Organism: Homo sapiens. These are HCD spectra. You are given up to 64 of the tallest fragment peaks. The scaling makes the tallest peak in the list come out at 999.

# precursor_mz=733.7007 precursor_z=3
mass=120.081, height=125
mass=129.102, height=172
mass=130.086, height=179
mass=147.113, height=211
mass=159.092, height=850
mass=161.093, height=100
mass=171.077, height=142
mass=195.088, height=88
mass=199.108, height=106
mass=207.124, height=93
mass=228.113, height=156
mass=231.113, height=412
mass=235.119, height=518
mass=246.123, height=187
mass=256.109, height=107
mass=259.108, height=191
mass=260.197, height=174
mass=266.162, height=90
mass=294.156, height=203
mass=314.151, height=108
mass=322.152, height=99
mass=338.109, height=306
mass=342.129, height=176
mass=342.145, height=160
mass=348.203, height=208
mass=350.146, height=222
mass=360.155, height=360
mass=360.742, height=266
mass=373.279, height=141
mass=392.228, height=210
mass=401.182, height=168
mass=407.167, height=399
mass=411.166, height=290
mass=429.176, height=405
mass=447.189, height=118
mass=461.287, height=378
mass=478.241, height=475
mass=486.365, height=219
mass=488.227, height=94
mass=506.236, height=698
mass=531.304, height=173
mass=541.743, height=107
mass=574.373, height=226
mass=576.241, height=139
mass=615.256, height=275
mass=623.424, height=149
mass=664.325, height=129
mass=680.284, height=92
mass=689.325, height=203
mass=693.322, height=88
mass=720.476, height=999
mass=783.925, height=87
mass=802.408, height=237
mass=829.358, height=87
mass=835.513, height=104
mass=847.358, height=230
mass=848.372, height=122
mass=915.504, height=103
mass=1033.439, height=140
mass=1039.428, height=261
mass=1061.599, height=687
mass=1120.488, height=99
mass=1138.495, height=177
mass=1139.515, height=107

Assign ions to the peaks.
147.113: y1 +K, 260.197: y2 +L, 373.279: y3 +L, 486.365: y4 +L, 623.424: y5 +H, 720.476: y6 +P, 360.742: y6++, 1061.599: y9 +PED, 531.304: y9++, 259.108: b2 +(pyro)-QF, 360.155: b3 +T, 447.189: b4 +S, 1039.428: b9, 1138.495: b10 +V, 129.102: y1-H2O, 130.086: y1-NH3, 342.145: b3-H2O, 429.176: b4-H2O, 615.256: b5-H2O, 1120.488: b10-H2O, 231.113: a2, 195.088: internal-HG, 207.124: internal-PH-CO, 235.119: internal-PH, 294.156: internal-HGV, 342.129: internal-PED, 348.203: internal-PHL, 350.146: internal-PDH, 407.167: internal-PDHG, 461.287: internal-PHLL, 506.236: internal-PDHGV, 574.373: internal-PHLLL, 576.241: internal-PEDPH, 689.325: internal-PEDPHL, 120.081: imm. F, 159.092: imm. W

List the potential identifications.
{"(pyro)-QFTSWPDHGVPEDPHLLLK": "99%"}

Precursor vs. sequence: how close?
Calculation gives m/z 733.7005, hence an error of +0.3 ppm.